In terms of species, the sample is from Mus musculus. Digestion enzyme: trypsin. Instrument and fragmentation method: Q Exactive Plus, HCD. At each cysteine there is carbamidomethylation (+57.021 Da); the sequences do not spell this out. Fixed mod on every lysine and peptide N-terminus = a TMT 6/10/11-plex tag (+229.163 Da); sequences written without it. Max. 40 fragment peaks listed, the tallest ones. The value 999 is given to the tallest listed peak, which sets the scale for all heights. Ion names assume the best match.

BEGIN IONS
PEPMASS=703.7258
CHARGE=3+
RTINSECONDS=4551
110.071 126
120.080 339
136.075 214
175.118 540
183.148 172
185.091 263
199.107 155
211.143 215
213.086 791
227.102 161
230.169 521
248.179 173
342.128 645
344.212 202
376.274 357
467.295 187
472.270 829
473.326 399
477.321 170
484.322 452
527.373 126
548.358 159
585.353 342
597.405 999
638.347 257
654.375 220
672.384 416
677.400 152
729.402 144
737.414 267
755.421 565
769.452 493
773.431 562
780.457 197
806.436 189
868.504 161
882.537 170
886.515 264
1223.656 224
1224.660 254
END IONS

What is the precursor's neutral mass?
2108.156 Da. Working: subtract the proton mass 1.00728 from the m/z, then multiply by 3.

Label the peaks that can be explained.
175.118: y1, 484.322: y4, 597.405: y5, 769.452: y7, 882.537: y8, 1223.656: y11, 344.212: b1, 472.270: b2, 585.353: b3, 672.384: b4, 773.431: b5, 886.515: b6, 467.295: y4-NH3, 654.375: b4-H2O, 755.421: b5-H2O, 868.504: b6-H2O, 183.148: int. LP-CO, 185.091: int. PD-CO, 211.143: int. LP, 213.086: int. PD, 342.128: int. PDE, 230.169: whole tag, 1224.660: y11 isotope

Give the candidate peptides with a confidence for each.
NQLSTLPDELGDLPLVR - confident, 99%

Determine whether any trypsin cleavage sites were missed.
None were missed.

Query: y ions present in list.
y1, y4, y5, y7, y8 and y11.

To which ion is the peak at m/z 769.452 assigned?
What appears at m/z 769.452 is y7, namely the last 7 residues (GDLPLVR), charge 1+.

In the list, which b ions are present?
b1, b2, b3, b4, b5 and b6.